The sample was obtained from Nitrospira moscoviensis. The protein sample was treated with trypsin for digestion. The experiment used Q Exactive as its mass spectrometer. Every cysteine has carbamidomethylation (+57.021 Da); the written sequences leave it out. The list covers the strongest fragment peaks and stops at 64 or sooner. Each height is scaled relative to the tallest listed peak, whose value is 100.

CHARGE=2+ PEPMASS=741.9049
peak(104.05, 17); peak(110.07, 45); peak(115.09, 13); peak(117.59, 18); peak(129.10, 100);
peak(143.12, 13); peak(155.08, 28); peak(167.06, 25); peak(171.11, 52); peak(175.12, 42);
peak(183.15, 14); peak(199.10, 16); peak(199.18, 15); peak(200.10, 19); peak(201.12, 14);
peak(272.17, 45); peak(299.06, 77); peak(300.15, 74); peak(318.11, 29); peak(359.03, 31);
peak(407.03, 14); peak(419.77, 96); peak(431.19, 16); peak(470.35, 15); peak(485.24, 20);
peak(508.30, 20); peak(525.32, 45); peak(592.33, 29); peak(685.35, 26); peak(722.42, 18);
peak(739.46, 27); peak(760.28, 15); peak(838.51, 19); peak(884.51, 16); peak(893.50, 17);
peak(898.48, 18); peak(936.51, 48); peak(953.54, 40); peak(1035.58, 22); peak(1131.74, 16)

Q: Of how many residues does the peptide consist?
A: The peptide is 13 residues long.

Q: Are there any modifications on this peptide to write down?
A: No modifications to list.

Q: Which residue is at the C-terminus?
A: Arginine (R)

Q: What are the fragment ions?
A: 104.05 imm. M, 143.12 a2, 171.11 b2, 175.12 y1, 201.12 int VT, 272.17 y2, 300.15 b3, 318.11 int GEM, 419.77 y7++, 431.19 b4, 508.30 y4-NH3, 525.32 y4, 592.33 y10++, 685.35 y12++, 722.42 y6-NH3, 739.46 y6, 838.51 y7, 936.51 y8-NH3, 953.54 y8, 1035.58 y9-NH3

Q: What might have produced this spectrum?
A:
1. IGEMVDVTIPRPR 0.99

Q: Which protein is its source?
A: ABC transporter, ATP-binding protein NrtD (NITMOv2_1273, A0A0K2G9Q5), residues 220 to 232.

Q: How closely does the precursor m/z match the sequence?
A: The calculated m/z is 741.9085, so the error is -4.8 ppm.

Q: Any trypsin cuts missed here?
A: The peptide contains none.

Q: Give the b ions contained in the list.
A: b2, b3 and b4.